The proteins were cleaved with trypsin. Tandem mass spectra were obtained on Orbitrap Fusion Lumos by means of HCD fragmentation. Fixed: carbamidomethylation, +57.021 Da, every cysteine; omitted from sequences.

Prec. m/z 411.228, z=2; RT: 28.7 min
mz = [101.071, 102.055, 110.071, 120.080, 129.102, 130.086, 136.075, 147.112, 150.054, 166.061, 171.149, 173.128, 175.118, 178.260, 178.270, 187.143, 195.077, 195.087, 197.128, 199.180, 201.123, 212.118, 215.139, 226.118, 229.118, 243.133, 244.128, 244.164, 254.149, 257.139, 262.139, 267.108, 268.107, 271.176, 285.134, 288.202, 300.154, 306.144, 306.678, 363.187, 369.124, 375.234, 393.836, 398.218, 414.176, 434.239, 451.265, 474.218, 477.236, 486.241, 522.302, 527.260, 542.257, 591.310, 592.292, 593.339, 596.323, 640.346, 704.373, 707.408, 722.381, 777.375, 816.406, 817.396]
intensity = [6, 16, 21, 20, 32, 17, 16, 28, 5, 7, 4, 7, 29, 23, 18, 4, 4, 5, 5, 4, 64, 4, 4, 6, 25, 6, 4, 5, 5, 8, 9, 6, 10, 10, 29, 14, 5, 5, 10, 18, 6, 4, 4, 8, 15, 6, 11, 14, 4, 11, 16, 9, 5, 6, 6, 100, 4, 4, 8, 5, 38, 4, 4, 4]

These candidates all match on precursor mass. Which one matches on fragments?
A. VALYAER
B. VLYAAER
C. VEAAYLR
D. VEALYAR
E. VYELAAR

C
Matched b and y ions: 2 for A, 2 for B, 8 for C, 6 for D and 2 for E.

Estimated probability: 99%
What each peak is:
- 593.339: y5
- 201.123: a2
- 722.381: y6
- 175.118: y1
- 229.118: b2
- 522.302: y4
- 136.075: imm Y
- 102.055: imm E
- 288.202: y2
- 451.265: y3
- 271.176: y2-17
- 704.373: y6-18
- 434.239: y3-17
- 306.144: int(AAY)
- 300.154: b3